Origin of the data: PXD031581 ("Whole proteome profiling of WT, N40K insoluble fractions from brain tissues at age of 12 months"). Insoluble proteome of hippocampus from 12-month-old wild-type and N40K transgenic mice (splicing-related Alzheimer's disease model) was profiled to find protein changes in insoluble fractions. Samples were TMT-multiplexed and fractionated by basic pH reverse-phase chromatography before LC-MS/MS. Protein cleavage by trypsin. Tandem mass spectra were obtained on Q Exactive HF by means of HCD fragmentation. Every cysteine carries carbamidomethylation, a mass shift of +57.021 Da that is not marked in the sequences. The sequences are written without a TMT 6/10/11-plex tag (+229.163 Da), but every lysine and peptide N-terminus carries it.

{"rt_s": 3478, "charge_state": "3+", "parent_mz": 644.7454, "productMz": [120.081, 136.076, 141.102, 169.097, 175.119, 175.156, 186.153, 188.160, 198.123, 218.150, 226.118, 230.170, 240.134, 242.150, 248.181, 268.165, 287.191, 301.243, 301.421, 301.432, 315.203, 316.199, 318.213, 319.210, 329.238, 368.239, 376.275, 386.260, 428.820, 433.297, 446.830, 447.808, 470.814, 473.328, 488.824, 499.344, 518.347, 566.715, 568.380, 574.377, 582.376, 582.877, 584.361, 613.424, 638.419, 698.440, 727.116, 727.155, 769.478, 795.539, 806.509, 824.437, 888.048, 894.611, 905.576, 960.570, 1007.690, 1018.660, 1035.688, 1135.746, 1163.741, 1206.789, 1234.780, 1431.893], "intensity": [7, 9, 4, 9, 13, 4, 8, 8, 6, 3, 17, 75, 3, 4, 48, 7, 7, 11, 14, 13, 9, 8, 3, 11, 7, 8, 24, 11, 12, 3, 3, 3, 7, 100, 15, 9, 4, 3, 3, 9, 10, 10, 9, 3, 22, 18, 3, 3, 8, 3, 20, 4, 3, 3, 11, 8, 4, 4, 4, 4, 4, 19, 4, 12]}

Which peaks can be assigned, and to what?
m/z 230.17: whole tag
m/z 268.17: int PAV
m/z 287.19: b1
m/z 368.24: b5-NH3 2+
m/z 376.28: y1
m/z 386.26: b2
m/z 473.33: y2
m/z 499.34: b3
m/z 518.35: b8 2+
m/z 582.38: b9 2+
m/z 582.88: b9 2+ isotope
m/z 584.36: y3-NH3
m/z 638.42: b4-NH3
m/z 698.44: y4
m/z 769.48: y5
m/z 806.51: b6-NH3
m/z 905.58: b7-NH3
m/z 1007.69: a8
m/z 1018.66: b8-NH3
m/z 1035.69: b8
m/z 1135.75: a9
m/z 1163.74: b9
m/z 1206.79: a10
m/z 1234.78: b10

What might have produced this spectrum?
{"GVLRPAVLQAPQPK": "confident, 99%"}